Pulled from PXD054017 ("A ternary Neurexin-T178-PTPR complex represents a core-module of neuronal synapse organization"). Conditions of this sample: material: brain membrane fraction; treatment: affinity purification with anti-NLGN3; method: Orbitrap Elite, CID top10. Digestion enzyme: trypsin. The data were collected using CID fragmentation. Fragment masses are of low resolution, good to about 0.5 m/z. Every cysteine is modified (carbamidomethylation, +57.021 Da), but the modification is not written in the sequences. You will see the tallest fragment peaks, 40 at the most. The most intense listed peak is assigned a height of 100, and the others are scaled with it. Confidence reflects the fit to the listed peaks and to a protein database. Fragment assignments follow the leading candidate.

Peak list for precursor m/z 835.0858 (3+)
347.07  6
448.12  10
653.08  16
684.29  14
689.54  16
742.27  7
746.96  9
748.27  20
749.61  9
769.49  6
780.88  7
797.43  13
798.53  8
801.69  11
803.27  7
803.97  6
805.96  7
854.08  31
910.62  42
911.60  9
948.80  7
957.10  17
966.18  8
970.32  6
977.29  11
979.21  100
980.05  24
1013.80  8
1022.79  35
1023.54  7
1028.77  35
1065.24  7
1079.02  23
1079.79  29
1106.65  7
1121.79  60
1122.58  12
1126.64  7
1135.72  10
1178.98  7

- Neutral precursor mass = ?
  Take the m/z, subtract 1.00728, multiply what remains by 3, and you get 2502.236 Da.

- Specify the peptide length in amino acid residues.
  Residue count: 21.

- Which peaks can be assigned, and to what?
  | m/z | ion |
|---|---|
| 979.21 | y17^2 |
| 1121.79 | y19^2 |
| 910.62 | y16^2 |
| 1022.79 | b17^2 |
| 1028.77 | y18^2 |
| 854.08 | y15^2 |
| 1079.02 | b18^2 |
| 748.27 | y19^3 |
| 957.10 | b16-H2O^2 |
| 689.54 | y12^2 |
| 653.08 | y17^3 |
| 684.29 | b5 |
| 797.43 | b6 |
| 801.69 | y20^3 |
| 448.12 | b3 |
| 1135.72 | b19^2 |
| 749.61 | b12^2 |
| 746.96 | y13^2 |
| 966.18 | b16^2 |
| 798.53 | b6 13C |
| 1106.65 | y10 |
| 1178.98 | b20^2 |
| 347.07 | y3 |

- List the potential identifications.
  TCWVHITLDRDTANSCLIISK
Confidence in the match: 99%